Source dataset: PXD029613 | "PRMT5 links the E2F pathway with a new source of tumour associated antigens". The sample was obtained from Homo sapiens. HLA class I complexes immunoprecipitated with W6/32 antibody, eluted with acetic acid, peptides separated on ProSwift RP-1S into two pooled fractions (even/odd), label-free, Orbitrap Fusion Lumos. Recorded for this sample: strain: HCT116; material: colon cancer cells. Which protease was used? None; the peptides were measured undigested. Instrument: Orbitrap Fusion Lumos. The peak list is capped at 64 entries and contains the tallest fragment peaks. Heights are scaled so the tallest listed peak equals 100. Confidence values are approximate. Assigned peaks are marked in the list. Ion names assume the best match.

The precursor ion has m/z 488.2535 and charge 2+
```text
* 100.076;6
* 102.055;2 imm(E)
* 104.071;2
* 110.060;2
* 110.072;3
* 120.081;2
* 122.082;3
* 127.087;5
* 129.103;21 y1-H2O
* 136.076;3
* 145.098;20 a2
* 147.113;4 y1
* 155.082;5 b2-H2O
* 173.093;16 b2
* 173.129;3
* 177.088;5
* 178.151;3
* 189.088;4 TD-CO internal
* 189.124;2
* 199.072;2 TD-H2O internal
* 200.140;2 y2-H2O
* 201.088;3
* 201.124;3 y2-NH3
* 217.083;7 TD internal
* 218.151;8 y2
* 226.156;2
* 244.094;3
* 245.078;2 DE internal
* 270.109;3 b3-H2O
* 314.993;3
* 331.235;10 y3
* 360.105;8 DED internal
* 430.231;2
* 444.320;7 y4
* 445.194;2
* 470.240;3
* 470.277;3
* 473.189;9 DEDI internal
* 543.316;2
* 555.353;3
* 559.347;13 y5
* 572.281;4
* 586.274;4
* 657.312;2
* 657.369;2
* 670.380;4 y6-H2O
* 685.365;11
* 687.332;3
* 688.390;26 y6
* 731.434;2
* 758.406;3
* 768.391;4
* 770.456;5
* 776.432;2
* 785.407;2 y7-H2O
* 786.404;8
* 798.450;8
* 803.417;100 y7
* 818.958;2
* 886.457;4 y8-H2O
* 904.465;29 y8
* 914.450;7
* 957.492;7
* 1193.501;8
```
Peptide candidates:
- ATDEDILAK - 0.99
Mods: none | Elemental formula: C41H70N10O17 | Explained intensity: 68% | Bond coverage: 8 of 8 | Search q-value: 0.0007 | Protein match: Lipopolysaccharide-responsive and beige-like anchor protein (LRBA, P50851)